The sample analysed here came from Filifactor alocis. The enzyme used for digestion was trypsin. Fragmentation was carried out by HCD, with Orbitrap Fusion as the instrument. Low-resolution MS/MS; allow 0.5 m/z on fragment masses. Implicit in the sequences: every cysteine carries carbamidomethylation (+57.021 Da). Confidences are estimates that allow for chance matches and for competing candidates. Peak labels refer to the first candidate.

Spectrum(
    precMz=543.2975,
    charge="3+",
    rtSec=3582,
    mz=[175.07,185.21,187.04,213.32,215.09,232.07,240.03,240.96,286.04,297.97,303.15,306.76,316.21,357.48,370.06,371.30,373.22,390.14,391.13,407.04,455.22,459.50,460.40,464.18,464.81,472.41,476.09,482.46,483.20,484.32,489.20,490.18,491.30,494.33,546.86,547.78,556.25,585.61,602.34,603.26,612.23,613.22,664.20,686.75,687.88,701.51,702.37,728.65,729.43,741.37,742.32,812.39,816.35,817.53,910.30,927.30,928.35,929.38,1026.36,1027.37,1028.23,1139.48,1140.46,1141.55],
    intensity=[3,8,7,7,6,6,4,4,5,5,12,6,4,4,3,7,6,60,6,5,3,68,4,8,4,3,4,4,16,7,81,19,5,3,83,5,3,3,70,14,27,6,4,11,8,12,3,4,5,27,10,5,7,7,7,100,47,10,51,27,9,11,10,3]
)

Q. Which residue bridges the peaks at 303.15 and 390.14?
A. The interval measures 86.99 and matches serine (S), residue mass 87.03.

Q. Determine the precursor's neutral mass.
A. First m/z − 1.00728, then × 3: 1626.871 Da.

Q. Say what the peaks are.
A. 175.07 y1; 215.09 y2-NH3; 232.07 y2; 286.04 y3-NH3; 303.15 y3; 306.76 b5++; 370.06 b3; 371.30 b6++; 390.14 y4; 391.13 y4 isotope; 464.18 b8++; 483.20 b4; 489.20 y5; 490.18 y5 isotope; 602.34 y6; 603.26 y6 isotope; 612.23 b5; 613.22 b5 isotope; 686.75 y13++; 701.51 y7; 702.37 y7 isotope; 741.37 b6; 742.32 b6 isotope; 812.39 b7; 816.35 y8; 927.30 b8; 928.35 b8 isotope; 1026.36 b9; 1027.37 b9 isotope; 1139.48 b10

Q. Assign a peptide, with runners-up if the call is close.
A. RVNIEEADVLVSAGR
Match confidence: confident, 99%

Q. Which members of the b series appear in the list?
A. b3, b4, b5, b6, b7, b8, b9 and b10.

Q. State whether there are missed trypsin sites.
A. 1 missed: after R1.